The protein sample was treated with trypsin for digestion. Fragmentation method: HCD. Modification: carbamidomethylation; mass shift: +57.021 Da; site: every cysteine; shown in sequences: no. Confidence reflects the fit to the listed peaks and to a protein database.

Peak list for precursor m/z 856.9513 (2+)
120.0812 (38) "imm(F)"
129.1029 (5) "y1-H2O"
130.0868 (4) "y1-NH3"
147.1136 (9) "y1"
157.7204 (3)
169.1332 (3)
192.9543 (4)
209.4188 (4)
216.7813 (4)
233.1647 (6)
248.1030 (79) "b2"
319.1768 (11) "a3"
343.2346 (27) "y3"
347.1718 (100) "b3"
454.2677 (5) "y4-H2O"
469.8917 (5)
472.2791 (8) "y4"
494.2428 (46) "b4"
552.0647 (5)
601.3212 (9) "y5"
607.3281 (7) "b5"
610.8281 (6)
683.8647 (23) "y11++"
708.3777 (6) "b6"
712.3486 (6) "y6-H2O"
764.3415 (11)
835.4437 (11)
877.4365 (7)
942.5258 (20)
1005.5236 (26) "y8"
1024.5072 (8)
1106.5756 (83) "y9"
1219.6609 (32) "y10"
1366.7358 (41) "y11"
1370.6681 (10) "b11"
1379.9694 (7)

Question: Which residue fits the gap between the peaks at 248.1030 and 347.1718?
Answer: It works out to 99.0688, which fits valine (V) (residue mass 99.0684).

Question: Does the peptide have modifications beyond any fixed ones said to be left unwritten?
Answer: Yes. Modification(s): carbamylation on the N-terminus.

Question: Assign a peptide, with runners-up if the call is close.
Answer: [+43.0058]-GFVFITFKEEEPVK
P(correct): 99%
Alternative assignments: none

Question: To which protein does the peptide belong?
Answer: Heterogeneous nuclear ribonucleoprotein A/B (HNRNPAB, Q99729), residues 196 to 209.